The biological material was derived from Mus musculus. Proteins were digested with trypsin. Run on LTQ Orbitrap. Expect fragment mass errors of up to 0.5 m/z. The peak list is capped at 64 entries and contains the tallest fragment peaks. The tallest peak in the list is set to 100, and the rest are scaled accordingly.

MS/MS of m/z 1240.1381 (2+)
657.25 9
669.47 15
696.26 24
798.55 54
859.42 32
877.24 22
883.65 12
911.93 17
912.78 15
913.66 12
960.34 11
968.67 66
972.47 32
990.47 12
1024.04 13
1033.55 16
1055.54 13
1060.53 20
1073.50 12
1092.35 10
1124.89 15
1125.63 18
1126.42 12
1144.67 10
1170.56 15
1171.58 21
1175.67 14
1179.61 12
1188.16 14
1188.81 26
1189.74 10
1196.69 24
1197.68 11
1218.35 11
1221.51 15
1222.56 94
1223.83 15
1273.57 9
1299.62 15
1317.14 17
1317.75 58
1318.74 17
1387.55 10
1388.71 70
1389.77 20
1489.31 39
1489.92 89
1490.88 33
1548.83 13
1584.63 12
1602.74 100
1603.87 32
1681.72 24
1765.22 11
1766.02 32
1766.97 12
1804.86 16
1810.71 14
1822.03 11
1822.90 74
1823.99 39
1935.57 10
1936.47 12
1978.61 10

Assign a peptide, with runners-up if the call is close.
* ETAIELGYLTAEQFDEWVK[Label:13C(6)]PK[Label:13C(6)] - 99%

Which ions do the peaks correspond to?
y5 (669.47), y6 (798.55), y8 (1060.53), y9 (1188.81), y10 (1317.75), y11 (1388.71), y12 (1489.92), y13 (1602.74), y14 (1766.02), y14++ (883.65), y15 (1822.90), y15++ (911.93), y16++ (968.67), y20++ (1175.67), b6 (657.25), b8 (877.24), b9 (990.47), b15 (1681.72), b16 (1810.71), y9-H2O (1170.56), y9-NH3 (1171.58), y10-H2O (1299.62), y15-H2O (1804.86), b7-H2O (696.26), b8-H2O (859.42), b9-H2O (972.47), b10-H2O (1073.50), b11-H2O (1144.67), b12-H2O (1273.57), b14-H2O (1548.83), y9 iso1 (1189.74), y10 iso1 (1318.74), y11 iso1 (1389.77), y12 iso1 (1490.88), y13 iso1 (1603.87), y14 iso1 (1766.97), y15 iso1 (1823.99)

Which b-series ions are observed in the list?
b6, b8, b9, b15 and b16.